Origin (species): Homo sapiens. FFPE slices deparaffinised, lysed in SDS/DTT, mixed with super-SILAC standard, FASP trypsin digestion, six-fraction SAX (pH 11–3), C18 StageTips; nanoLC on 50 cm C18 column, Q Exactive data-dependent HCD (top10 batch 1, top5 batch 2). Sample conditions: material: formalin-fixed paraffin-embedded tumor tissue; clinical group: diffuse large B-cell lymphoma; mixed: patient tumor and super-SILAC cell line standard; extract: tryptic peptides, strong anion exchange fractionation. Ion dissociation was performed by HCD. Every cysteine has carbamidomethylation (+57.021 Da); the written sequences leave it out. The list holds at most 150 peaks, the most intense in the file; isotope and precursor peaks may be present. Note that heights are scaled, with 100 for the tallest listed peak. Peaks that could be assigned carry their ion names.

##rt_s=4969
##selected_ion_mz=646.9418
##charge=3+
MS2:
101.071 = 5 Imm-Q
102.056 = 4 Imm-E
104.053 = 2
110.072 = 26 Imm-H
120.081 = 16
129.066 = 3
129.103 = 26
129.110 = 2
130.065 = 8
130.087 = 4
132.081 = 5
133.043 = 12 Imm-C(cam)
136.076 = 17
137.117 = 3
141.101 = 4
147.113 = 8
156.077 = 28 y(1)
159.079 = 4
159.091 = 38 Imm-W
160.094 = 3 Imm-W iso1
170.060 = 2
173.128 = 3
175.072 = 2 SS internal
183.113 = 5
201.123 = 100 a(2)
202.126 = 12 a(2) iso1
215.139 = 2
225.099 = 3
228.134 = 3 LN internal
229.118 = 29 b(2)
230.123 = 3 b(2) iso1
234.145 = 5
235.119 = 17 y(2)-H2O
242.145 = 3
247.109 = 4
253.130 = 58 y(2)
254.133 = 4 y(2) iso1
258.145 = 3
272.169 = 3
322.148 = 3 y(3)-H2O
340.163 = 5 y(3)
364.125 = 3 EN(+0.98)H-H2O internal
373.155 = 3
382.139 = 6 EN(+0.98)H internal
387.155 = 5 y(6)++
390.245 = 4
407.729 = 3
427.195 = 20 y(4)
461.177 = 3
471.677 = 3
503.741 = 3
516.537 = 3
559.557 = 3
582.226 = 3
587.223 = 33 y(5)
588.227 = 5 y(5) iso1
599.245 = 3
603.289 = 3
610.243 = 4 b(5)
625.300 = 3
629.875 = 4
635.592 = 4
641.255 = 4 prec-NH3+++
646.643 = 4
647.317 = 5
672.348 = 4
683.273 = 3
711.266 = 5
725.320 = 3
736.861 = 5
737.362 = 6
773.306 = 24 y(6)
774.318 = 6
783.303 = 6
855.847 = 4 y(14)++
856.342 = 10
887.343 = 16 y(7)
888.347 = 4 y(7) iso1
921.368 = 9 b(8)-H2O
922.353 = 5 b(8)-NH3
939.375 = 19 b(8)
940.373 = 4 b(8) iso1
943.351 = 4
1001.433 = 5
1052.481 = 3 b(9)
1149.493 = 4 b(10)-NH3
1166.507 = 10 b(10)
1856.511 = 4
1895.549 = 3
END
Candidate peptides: {"DLEN(+0.98)HNSQLNWCSSPH": "80%", "DLENHN(+0.98)SQLNWCSSPH": "10%", "DLENHNSQ(+0.98)LNWCSSPH": "5%"}
These differ only in where the modification sits.
Organism: Homo sapiens | Neutral mass: 1937.804 Da